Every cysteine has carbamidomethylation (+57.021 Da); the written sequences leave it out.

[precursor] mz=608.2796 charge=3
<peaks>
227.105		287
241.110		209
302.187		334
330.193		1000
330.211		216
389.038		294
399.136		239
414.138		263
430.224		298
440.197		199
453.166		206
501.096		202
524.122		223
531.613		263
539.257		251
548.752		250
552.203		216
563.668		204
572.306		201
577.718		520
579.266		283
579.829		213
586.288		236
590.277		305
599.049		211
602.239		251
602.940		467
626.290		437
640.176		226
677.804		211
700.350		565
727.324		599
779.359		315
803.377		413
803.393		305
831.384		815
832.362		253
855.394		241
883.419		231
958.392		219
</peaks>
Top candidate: HPLPWS[-18.0106]MHQTSSGYGR (30%); or none of these (70%)
Observed mass: 1821.817 Da
Fragment ions: 539.257 is y5; 626.290 is y6; 727.324 is y7; 855.394 is y8; 700.350 is b6; 831.384 is b7; 548.752 is b9 2+; 330.193 is b3-H2O; 590.277 is b10-H2O 2+; 677.804 is b12-NH3 2+; 803.393 is a7

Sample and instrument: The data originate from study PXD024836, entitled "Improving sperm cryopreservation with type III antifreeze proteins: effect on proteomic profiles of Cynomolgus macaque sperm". Proteins were cut into peptides with trypsin. These spectra were measured on timsTOF Pro.